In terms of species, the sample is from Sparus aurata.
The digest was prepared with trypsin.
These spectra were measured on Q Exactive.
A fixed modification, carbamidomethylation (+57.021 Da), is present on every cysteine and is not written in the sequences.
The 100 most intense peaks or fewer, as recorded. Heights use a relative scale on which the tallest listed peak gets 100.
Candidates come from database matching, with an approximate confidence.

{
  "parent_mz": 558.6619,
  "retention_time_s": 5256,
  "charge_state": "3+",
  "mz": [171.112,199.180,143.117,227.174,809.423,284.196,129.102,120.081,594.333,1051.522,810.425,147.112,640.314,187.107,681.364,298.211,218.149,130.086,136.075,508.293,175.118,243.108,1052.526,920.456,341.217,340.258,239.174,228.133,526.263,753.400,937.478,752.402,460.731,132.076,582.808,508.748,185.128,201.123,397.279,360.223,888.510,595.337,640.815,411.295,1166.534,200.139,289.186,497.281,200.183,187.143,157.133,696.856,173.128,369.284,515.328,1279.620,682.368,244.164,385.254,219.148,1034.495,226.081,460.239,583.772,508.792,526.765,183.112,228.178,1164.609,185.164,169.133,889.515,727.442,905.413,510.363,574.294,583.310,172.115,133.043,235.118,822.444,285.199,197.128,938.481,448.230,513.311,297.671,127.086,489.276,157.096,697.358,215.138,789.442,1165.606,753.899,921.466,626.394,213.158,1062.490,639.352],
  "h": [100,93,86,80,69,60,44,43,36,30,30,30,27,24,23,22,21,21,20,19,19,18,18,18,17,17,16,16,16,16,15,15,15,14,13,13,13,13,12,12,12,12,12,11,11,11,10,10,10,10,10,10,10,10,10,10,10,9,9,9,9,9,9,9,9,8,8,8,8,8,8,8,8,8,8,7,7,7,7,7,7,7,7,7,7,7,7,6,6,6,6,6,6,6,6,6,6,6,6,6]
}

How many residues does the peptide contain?
Number of residues: 17.

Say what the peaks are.
* 171.112 = b2
* 199.180 = internal LL-CO
* 143.117 = a2
* 227.174 = internal LL
* 809.423 = y9
* 284.196 = b3
* 129.102 = y1-H2O
* 594.333 = y6
* 1051.522 = y11
* 810.425 = y9 13C
* 147.112 = y1
* 681.364 = y7
* 298.211 = internal ALL
* 218.149 = y2
* 130.086 = y1-NH3
* 243.108 = internal NQ
* 1052.526 = y11 13C
* 920.456 = y10-NH3
* 341.217 = internal LLN
* 340.258 = internal LLL
* 228.133 = internal LN
* 526.263 = y11²⁺
* 937.478 = y10
* 752.402 = y8
* 460.731 = y10-NH3²⁺
* 582.808 = y12²⁺
* 185.128 = internal AL
* 201.123 = y2-NH3
* 397.279 = b4
* 360.223 = y4
* 595.337 = y6 13C
* 411.295 = internal ALLL
* 200.139 = y2-H2O
* 289.186 = y3
* 497.281 = y5
* 200.183 = internal LL-CO 13C
* 157.133 = internal AL-CO
* 369.284 = a4
* 682.368 = y7 13C
* 1034.495 = y11-NH3
* 460.239 = y10-H2O²⁺
* 526.765 = y11²⁺ 13C
* 228.178 = internal LL 13C
* 1164.609 = y12
* 510.363 = b5
* 574.294 = y12-NH3²⁺
* 583.310 = y12²⁺ 13C
* 172.115 = b2 13C
* 235.118 = internal PH
* 285.199 = b3 13C
* 938.481 = y10 13C
* 448.230 = internal PHAAA
* 297.671 = y6²⁺
* 1165.606 = y12 13C
* 921.466 = y10-NH3 13C
* 639.352 = y13²⁺

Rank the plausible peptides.
1. VALLLLNQGASPHAAAK	very high, 99%